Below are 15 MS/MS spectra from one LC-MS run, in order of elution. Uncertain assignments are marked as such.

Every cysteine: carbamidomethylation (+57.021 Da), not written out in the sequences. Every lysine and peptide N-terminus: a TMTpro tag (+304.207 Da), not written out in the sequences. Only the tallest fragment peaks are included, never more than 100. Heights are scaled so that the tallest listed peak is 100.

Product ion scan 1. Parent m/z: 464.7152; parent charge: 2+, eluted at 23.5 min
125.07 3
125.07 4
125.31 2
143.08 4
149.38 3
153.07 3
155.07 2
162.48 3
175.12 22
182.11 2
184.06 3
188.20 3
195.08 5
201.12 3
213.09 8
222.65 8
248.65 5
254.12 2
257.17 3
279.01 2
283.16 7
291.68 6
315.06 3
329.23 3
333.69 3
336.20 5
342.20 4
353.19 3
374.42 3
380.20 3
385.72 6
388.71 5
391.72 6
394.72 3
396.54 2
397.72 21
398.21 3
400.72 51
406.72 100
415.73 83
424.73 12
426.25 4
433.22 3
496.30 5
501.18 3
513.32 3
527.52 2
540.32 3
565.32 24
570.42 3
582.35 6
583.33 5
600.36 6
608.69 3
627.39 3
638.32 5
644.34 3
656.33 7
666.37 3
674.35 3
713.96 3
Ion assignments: no assignments
Candidate peptides: none found

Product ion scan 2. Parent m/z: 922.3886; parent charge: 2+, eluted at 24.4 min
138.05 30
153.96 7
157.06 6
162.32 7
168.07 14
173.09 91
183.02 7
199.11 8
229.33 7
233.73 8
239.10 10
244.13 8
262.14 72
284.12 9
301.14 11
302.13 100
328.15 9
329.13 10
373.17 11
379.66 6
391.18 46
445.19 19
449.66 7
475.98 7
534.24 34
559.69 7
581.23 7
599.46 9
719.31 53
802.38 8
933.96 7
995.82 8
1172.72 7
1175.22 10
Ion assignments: no assignments
Candidate peptides: unassigned

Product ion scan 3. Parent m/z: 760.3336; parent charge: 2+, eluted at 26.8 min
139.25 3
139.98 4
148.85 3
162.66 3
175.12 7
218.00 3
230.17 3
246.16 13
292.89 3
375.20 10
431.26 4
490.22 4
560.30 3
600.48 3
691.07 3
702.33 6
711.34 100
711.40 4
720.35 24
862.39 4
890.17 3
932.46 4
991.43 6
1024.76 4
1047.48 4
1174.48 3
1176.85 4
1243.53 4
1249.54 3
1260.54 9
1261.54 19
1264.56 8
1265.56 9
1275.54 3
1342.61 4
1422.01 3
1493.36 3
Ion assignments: no assignments
Candidate peptides: unidentified

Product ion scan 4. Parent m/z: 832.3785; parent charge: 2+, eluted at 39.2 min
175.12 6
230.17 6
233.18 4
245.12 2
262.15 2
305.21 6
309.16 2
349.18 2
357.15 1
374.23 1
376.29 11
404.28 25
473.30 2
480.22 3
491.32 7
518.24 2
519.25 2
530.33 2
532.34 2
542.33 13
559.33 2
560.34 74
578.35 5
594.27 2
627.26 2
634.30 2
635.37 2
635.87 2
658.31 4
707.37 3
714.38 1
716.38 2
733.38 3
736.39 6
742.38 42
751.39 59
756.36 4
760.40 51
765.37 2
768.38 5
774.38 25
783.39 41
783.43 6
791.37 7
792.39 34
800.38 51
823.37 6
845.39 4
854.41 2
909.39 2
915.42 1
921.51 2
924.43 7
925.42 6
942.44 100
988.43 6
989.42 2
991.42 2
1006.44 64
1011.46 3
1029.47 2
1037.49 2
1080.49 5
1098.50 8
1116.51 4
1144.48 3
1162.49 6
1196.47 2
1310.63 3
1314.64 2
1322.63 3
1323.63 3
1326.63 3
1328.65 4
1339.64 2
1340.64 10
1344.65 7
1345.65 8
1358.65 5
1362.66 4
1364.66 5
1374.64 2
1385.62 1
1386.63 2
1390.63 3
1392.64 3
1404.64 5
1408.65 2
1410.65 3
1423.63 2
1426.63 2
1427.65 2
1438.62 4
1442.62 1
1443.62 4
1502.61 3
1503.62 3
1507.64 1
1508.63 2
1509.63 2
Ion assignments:
y1 +R 175.12
y2 +S 262.15
y3 +S 349.18
y4 +M 480.22
y5 +M(ox) 627.26
y8 +PNA 909.39
y9 +P 1006.44
b1 +V 404.28
b2 +S 491.32
b3 +S(ph) 658.31
b7 1037.49
y2-NH3 245.12
y6-CH4SO 634.30
y8-CH4SO 845.39
y9-CH4SO 942.44
y9-H2O 988.43
y9-NH3 989.42
y11-H3PO4 1162.49
y11-CH4SO 1196.47
b2-H2O 473.30
b3-H3PO4 560.34
a1 376.29
precursor-H3PO4(2+) 783.39
precursor-CH4SO(2+) 800.38
precursor-H2O(2+) 823.37
internal PPN 309.16
tag ion 305.21
Candidate peptides:
1) VSS(ph)PPNAM(ox)MSSR [good]
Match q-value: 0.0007
Source protein: Nuclear receptor coactivator 3 (NCOA3, Q9Y6Q9)
Residues whose order the peaks leave open: P5-A7

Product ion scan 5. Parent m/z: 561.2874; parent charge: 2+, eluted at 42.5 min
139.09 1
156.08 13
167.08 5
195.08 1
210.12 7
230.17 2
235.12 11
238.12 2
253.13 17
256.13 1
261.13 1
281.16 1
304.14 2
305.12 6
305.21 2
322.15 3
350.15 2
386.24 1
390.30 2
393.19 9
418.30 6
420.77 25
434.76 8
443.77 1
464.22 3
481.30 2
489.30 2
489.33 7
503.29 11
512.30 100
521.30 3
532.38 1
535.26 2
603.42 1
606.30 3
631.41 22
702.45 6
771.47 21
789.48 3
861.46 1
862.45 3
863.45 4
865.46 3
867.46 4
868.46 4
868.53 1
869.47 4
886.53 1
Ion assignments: no assignments
Candidate peptides: no peptide assigned

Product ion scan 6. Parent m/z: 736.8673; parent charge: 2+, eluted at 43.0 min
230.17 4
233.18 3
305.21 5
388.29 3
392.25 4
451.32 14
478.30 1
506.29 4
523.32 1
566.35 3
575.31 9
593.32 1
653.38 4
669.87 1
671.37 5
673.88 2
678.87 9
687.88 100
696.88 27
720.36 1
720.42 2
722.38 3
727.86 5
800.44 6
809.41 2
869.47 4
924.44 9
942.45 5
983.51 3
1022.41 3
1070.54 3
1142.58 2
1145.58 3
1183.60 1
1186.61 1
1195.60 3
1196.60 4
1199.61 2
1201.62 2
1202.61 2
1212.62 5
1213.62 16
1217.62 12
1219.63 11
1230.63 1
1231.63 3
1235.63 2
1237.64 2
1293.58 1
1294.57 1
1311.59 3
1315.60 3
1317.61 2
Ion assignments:
y1 +K 451.32
y2 +D 566.35
y3 +S 653.38
y4 +F 800.44
b1 +S 392.25
b2 +N 506.29
b6 1022.41
y5-H3PO4 869.47
y6-H3PO4 983.51
b3-H3PO4 575.31
b4-H3PO4 722.38
b5-H3PO4 809.41
b6-H3PO4 924.44
a2 478.30
precursor-H3PO4(2+) 687.88
precursor-H2O(2+) 727.86
tag ion 305.21
Candidate peptides:
1) SNS(ph)FSDK [firm]
Source protein: Cytoplasmic dynein 2 intermediate chain 1 (DYNC2I1, Q8WVS4)
Residues whose order the peaks leave open: none

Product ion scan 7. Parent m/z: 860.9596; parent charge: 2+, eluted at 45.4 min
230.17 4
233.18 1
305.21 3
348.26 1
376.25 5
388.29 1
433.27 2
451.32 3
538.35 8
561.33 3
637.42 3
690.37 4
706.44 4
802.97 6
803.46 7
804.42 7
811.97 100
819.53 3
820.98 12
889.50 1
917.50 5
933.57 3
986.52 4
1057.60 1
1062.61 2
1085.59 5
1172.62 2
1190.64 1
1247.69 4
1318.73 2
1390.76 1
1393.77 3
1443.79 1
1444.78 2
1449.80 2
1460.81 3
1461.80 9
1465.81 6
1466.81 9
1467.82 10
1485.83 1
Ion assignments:
y1 +K 451.32
y2 +S 538.35
y3 +V 637.42
b1 +A 376.25
b2 +G 433.27
b3 +Q 561.33
b4 +E 690.37
b5 +N 804.42
b6 +I 917.50
y4-H3PO4 706.44
y5-H3PO4 819.53
y6-H3PO4 933.57
y7-H3PO4 1062.61
y9-H3PO4 1247.69
b7-H3PO4 986.52
b8-H3PO4 1085.59
b9-H3PO4 1172.62
a1 348.26
a6 889.50
precursor-H3PO4(2+) 811.97
tag ion 305.21
Candidate peptides:
1) AGQENIS(ph)VSK [firm]
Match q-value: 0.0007
Source protein: Sodium/potassium-transporting ATPase subunit alpha-2 (ATP1A2, P50993)
Residues whose order the peaks leave open: none

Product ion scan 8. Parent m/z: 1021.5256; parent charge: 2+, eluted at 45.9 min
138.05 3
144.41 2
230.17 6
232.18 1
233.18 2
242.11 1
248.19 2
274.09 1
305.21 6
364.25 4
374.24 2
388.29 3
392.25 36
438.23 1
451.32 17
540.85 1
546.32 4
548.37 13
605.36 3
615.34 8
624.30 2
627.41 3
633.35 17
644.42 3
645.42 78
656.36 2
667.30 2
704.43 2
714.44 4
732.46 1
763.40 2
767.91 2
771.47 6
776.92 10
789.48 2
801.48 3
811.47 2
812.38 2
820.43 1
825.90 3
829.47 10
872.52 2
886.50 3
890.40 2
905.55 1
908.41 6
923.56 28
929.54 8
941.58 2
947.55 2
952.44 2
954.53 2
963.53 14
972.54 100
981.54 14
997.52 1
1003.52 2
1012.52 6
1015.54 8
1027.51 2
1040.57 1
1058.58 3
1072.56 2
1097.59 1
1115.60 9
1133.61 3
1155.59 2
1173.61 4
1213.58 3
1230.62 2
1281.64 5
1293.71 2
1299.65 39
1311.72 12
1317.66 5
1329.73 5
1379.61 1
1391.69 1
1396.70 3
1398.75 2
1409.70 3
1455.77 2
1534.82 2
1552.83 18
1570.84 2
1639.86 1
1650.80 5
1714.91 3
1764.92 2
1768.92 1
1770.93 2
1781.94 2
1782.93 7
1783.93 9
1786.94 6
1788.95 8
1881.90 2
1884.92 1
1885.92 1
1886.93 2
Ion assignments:
y1 +K 451.32
y2 +P 548.37
y3 +P 645.42
y7 1027.51
y9 +GE 1213.58
y11 +PV 1409.70
y14 +PGS 1650.80
y14(2+) 825.90
b1 +S 392.25
b3 +PG 546.32
b4 +S 633.35
b6 +PV 829.47
b7 +G 886.50
b8 +E 1015.54
b9 +G 1072.56
b10 +T 1173.61
b11 +G 1230.62
y3-H2O 627.41
y4-H3PO4 714.44
y5-H3PO4 771.47
y6-H3PO4 872.52
y7-H3PO4 929.54
y8-H3PO4 1058.58
y9-H3PO4 1115.60
y11-H3PO4 1311.72
y11-H2O 1391.69
y11-H3PO4(2+) 656.36
y12-H3PO4 1398.75
y13-H3PO4 1455.77
y14-H3PO4 1552.83
y14-H3PO4(2+) 776.92
b4-H2O 615.34
b6-H2O 811.47
b8-H2O 997.52
b10-H2O 1155.59
b12-H3PO4 1299.65
b12-H2O 1379.61
b13-H3PO4 1396.70
a1 364.25
a4 605.36
a6 801.48
precursor-H3PO4(2+) 972.54
precursor-H2O(2+) 1012.52
internal PGS 242.11
internal PGSPV 438.23
tag ion 305.21
Candidate peptides:
1) SPGSPVGEGTGS(ph)PPK [good]
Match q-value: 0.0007
Source protein: Alpha-adducin (ADD1, P35611)
Residues whose order the peaks leave open: P2-G3, P5-V6

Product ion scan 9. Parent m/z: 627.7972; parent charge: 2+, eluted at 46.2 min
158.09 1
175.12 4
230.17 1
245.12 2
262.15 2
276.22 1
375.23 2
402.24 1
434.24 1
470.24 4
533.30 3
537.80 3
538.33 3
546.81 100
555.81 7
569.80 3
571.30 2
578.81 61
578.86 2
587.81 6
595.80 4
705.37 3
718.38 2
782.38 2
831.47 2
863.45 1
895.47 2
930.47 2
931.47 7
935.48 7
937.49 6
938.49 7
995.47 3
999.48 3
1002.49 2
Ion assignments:
y1 +R 175.12
y2 +S 262.15
y3 +I 375.23
y1-NH3 158.09
y2-NH3 245.12
y7-H3PO4 705.37
b5-H3PO4 782.38
b6-H3PO4 895.47
precursor-H3PO4(2+) 578.81
precursor-CH4SO(2+) 595.80
Candidate peptides:
1) M(ox)GFGS(ph)ISR [firm]
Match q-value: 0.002
Source protein: Kazrin (KAZN, Q674X7)
Residues whose order the peaks leave open: M1-S5

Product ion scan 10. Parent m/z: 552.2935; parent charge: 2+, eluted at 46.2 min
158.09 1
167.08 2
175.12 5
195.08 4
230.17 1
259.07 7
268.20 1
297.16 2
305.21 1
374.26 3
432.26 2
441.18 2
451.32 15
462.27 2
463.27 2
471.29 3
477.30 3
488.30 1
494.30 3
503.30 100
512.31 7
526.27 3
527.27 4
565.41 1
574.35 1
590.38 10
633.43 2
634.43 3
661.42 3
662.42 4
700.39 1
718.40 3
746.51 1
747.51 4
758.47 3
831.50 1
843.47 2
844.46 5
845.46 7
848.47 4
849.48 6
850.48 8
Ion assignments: no assignments
Candidate peptides: none found

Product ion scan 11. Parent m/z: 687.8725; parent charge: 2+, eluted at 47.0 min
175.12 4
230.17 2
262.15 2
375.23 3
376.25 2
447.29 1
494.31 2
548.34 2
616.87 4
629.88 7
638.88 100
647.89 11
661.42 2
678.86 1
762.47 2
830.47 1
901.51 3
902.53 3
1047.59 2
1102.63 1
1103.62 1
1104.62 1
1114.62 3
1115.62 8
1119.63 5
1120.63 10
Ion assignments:
y1 +R 175.12
y2 +S 262.15
y3 +L 375.23
b1 +A 376.25
b2 +A 447.29
b3 +T 548.34
b4 +I 661.42
b5 +T 762.47
y8-H3PO4 830.47
y9-H3PO4 901.51
b7-H3PO4 902.53
b9-H3PO4 1102.63
precursor-H3PO4(2+) 638.88
precursor-H2O(2+) 678.86
Candidate peptides:
1) AATITGT(ph)LSR [good]
2) AATIT(ph)GTLSR [speculative]
These differ only in where the modification sits.
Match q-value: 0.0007
Source protein: Adhesion G protein-coupled receptor B3 (ADGRB3, O60242)
Residues whose order the peaks leave open: G6-T7

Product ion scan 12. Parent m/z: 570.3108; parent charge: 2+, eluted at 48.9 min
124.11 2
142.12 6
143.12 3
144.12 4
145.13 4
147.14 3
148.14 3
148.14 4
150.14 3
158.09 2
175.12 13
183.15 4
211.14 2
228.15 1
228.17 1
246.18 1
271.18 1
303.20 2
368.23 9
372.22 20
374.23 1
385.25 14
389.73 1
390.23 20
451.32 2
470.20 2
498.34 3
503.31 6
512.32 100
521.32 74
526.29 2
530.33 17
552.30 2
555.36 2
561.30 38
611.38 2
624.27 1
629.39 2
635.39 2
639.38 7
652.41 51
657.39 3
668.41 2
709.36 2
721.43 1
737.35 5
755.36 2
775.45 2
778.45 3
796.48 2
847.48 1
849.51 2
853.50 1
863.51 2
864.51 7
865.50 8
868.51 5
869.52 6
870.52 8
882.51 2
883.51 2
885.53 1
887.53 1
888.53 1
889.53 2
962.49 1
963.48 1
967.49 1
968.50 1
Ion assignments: no assignments
Candidate peptides: unknown

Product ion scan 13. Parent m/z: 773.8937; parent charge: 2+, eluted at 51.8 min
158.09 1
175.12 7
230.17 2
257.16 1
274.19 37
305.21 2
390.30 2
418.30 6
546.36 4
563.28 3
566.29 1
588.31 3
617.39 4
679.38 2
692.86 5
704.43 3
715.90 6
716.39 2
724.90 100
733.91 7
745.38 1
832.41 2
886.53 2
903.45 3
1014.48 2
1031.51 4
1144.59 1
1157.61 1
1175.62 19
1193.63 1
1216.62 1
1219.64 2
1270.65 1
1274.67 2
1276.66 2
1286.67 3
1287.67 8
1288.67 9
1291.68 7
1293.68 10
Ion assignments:
y1 +R 175.12
y2 +V 274.19
y5 +SSD 563.28
b1 +L 418.30
b2 +Q 546.36
b3 +A 617.39
b4 +S 704.43
y1-NH3 158.09
y2-NH3 257.16
y7-H3PO4 745.38
y8-H3PO4 832.41
y9-H3PO4 903.45
y10-H3PO4 1031.51
b6-H3PO4 886.53
b9-H3PO4 1175.62
a1 390.30
precursor-H3PO4(2+) 724.90
tag ion 305.21
Candidate peptides:
1) LQASLS(ph)SSDVR [good]
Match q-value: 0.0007
Source protein: Protein Shroom2 (SHROOM2, Q13796)
Residues whose order the peaks leave open: L5-S6, S7-D9

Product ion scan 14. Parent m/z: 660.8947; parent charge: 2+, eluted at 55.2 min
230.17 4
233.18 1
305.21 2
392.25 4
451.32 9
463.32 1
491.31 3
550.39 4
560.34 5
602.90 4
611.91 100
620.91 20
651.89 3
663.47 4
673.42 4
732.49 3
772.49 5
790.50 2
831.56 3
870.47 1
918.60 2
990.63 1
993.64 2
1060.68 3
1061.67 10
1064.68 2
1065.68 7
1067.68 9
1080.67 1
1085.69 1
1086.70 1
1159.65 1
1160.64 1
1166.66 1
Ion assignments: no assignments
Candidate peptides: unidentified

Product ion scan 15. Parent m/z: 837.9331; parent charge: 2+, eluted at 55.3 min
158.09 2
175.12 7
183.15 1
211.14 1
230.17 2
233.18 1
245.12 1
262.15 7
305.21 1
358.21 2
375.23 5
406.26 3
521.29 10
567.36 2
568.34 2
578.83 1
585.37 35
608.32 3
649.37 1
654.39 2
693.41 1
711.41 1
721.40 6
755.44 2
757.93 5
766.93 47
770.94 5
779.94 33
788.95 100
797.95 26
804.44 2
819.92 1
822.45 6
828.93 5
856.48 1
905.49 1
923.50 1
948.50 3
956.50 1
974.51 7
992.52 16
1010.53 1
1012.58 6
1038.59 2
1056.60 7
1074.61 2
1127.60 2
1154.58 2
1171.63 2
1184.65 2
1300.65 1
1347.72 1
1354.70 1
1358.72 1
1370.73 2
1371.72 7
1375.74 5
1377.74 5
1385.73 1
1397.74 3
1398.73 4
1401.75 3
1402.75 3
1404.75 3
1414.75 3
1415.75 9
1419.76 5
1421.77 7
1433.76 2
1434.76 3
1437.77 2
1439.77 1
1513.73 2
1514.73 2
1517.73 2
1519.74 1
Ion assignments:
y1 +R 175.12
y2 +S 262.15
y3 +L 375.23
y5 +PI 585.37
y10 1154.58
b1 +T 406.26
b2 +D 521.29
b3 +S 608.32
b4 +L 721.40
b5 +T 822.45
b6 +T 923.50
y1-NH3 158.09
y2-NH3 245.12
y3-NH3 358.21
y5-H2O 567.36
y5-NH3 568.34
y6-H3PO4 654.39
y7-H3PO4 755.44
y8-H3PO4 856.48
y10-H3PO4 1056.60
y11-H3PO4 1171.63
b5-H2O 804.44
b6-H2O 905.49
b7-H3PO4 992.52
a4 693.41
precursor-H3PO4(2+) 788.95
precursor-H2O(2+) 828.93
internal PI-CO 183.15
internal PI 211.14
tag ion 305.21
Candidate peptides:
1) TDSLTTS(ph)PILSR [firm]
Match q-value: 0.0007
Source protein: Protein inturned (INTU, Q9ULD6)
Residues whose order the peaks leave open: P8-I9

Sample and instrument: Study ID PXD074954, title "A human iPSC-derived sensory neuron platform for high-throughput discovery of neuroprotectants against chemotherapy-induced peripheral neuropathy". The sample is from Homo sapiens. The study builds a human iPSC-derived sensory neuron model of paclitaxel-induced axon degeneration and screens kinase inhibitors for neuroprotection, identifying STE20 kinases (MAP4K4, MINK1, TNIK) as targets. This dataset holds the 24 high-pH reversed-phase fractions of one TMTpro 18plex phosphoproteome multiplex, in which the compared conditions are mixed within each run. Proteins were proteolysed with trypsin. Setup: Orbitrap Ascend, HCD.